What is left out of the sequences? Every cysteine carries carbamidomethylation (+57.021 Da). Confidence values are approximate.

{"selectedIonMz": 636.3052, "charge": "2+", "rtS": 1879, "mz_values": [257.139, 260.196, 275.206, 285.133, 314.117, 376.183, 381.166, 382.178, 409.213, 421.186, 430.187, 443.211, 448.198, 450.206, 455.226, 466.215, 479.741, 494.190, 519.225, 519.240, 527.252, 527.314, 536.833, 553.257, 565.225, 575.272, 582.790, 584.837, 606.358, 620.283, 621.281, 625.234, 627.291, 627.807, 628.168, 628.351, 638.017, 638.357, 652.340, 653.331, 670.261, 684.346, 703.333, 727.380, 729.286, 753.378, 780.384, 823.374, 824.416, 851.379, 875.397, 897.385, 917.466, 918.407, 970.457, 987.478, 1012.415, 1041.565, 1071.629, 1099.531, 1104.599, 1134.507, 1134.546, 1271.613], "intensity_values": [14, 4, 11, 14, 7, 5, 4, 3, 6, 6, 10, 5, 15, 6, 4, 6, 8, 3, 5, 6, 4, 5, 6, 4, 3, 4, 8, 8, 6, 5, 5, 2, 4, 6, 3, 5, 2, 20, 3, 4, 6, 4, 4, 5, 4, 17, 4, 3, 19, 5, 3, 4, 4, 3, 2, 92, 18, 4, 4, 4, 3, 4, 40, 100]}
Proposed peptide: HFYATYGGDIK - 0.99
Monoisotopic mass: 1270.5982 Da | Precursor mass error: -1.9 ppm | Share of listed intensity explained: 60% | Stretches of unproven order: Y6-G8, I10-K11
Explained peaks:
- y2, 260.20
- y7, 753.38
- y8, 824.42
- y9, 987.48
- y10, 1134.55
- b2, 285.13
- b3, 448.20
- b4, 519.24
- b5, 620.28
- b8, 897.39
- b9, 1012.42
- y9-NH3, 970.46
- b3-H2O, 430.19
- a2, 257.14
- precursor, 1271.61
- FYA internal, 382.18

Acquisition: This one is from Flavobacterium johnsoniae. The study asks what the TamA-like lipoprotein TamL does in the Bacteroidota Flavobacterium johnsoniae, using an IPTG-controlled TamL depletion strain. Cells were grown with IPTG (TamL expressed) or without it (TamL depleted), and outer membrane fractions and outer membrane vesicles were compared by label-free proteomics, with lipidomics and pull-downs as further analyses. The sample: medium: CYE medium. Proteolysis was carried out with trypsin. Instrument = timsTOF Pro.